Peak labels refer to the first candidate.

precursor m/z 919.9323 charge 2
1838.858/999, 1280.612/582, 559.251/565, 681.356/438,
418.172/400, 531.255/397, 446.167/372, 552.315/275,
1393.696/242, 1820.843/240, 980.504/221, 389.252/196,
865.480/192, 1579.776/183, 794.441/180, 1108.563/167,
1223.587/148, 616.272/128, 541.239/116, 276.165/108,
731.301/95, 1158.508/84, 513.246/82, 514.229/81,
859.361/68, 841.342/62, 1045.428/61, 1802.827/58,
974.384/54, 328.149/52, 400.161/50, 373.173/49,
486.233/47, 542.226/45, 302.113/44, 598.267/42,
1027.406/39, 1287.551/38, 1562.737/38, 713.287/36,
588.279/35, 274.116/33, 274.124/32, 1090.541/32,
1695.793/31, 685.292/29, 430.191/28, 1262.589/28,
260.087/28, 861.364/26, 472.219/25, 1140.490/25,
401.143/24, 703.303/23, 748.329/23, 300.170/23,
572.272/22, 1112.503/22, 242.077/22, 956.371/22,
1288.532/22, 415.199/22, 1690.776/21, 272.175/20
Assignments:
242.077 b3-H2O
260.087 b3
272.175 int. WL-CO
274.116 int. DW-CO
276.165 y2
300.170 int. WL
302.113 int. DW
389.252 y3
415.199 int. DWL
418.172 a4
446.167 b4
472.219 int. DWLG
531.255 a5
541.239 b5-H2O
552.315 y4
559.251 b5
588.279 a6
598.267 b6-H2O
616.272 b6
681.356 y5
703.303 a7
713.287 b7-H2O
731.301 b7
794.441 y6
841.342 b8-H2O
859.361 b8
865.480 y7
956.371 b9-H2O
974.384 b9
980.504 y8
1027.406 b10-H2O
1045.428 b10
1108.563 y9
1140.490 b11-H2O
1158.508 b11
1223.587 y10
1280.612 y11
1287.551 b12
1393.696 y12
1562.737 y13-NH3
1579.776 y13
1838.858 prec
Match: GSDWLGDQDAIEYLTR
Confidence in the match: near certain, 99%
Chemical formula: C80H119N21O29
Explained intensity: 87%
Bond coverage: 12 of 15
Source protein: Succinate dehydrogenase flavoprotein subunit (CCNA_03642, A0A0H3CCQ9)
Neutral mass: 1837.850 Da

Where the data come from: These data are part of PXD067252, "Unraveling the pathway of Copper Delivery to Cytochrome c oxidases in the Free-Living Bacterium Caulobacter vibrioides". The material is from Caulobacter vibrioides NA1000. The sample: strain: NA1000; material: whole cells. The proteins underwent trypsin digestion. Tandem mass spectra were obtained on timsTOF Pro.